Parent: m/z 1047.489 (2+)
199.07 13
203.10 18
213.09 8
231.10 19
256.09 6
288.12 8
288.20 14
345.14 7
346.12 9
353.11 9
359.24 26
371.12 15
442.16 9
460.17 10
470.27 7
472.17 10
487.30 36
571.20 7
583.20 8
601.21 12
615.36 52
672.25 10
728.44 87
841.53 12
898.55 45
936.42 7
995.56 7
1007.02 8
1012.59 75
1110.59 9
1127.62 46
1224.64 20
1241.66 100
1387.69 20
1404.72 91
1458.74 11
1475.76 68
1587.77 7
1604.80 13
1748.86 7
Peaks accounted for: {"y2 +IR": 288.20, "y3 +A": 359.24, "y4 +Q": 487.30, "y5 +Q": 615.36, "y6 +L": 728.44, "y7 +I": 841.53, "y8 +G": 898.55, "y9 +N": 1012.59, "y10 +D": 1127.62, "y11 +N": 1241.66, "y12 +Y": 1404.72, "y13 +A": 1475.76, "y14 +E": 1604.80, "y16 +GS": 1748.86, "b2 +TE": 231.10, "b3 +D": 346.12, "y4-NH3": 470.27, "y9-NH3": 995.56, "y10-NH3": 1110.59, "y11-NH3": 1224.64, "y12-NH3": 1387.69, "y13-NH3": 1458.74, "y14-NH3": 1587.77, "b2-H2O": 213.09, "b5-H2O": 472.17, "b6-H2O": 601.21, "b7-H2O": 672.25, "a2": 203.10, "internal SEA": 288.12, "internal GSEA": 345.14}
Interpretation: TEDGSEAYNDNGILQQAIR
Assignment confidence: confident
Alternative assignments: -
Monoisotopic mass: 2092.9661 Da
Explained intensity: 90%
Bond coverage: 15 of 18
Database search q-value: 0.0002
Source protein: Delta-aminolevulinic acid dehydratase (hemB, Q8KCJ0)
Precursor neutral mass: 2092.963 Da

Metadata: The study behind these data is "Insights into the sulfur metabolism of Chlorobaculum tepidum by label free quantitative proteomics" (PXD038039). Organism of origin: Chlorobaculum tepidum TLS. The sample: material: extracellular sulfur globules; time: 20 hours post incubation. Protein cleavage by trypsin. Ions fragmented via HCD.